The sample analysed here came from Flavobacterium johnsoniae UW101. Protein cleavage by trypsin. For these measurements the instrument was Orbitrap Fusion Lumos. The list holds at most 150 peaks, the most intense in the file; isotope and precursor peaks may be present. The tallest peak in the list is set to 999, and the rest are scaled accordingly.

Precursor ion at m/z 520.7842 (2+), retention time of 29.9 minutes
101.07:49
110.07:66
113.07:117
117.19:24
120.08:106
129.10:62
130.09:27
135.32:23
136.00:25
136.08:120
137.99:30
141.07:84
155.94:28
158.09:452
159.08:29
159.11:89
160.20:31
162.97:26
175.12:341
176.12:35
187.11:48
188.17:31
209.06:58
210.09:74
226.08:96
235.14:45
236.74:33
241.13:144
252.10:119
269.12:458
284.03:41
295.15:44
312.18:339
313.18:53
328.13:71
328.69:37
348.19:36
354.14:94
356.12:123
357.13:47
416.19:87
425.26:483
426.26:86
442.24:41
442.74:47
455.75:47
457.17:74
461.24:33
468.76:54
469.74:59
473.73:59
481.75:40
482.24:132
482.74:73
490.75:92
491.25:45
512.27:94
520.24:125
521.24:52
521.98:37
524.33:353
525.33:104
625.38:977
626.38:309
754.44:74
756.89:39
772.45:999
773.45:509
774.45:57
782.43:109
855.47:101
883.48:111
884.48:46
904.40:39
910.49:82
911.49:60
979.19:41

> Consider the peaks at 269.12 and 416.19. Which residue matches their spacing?
The residue matching the gap of 147.07 is phenylalanine (F), residue mass 147.07.

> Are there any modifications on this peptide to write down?
Yes: an acetaldehyde adduct on the N-terminus.

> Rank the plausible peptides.
[+26.0157]-NQFTVIHR, probability 85%

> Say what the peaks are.
175.12 y1 +R, 312.18 y2 +H, 425.26 y3 +I, 524.33 y4 +V, 625.38 y5 +T, 772.45 y6 +F, 141.07 b1 +[+26.0157]-N, 269.12 b2 +Q, 416.19 b3 +F, 158.09 y1-17, 295.15 y2-17, 754.44 y6-18, 883.48 y7-17, 442.24 y7-17^2+, 252.10 b2-17, 113.07 a1, 241.13 a2, 512.27 precursor-17^2+, 101.07 Imm-Q, 110.07 Imm-H, 120.08 Imm-F, 176.12 y1 iso1, 313.18 y2 iso1, 426.26 y3 iso1, 525.33 y4 iso1, 626.38 y5 iso1, 773.45 y6 iso1, 774.45 y6 iso2, 884.48 y7-17 iso1

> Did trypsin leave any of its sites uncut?
None were missed.

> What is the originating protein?
Cytochrome B561 (Fjoh_4470, A5FBE0), residues 7 to 14.

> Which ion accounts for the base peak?
Identity of m/z 772.45: y6 - the last 6 residues (FTVIHR), charge 1+.

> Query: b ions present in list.
b1, b2 and b3.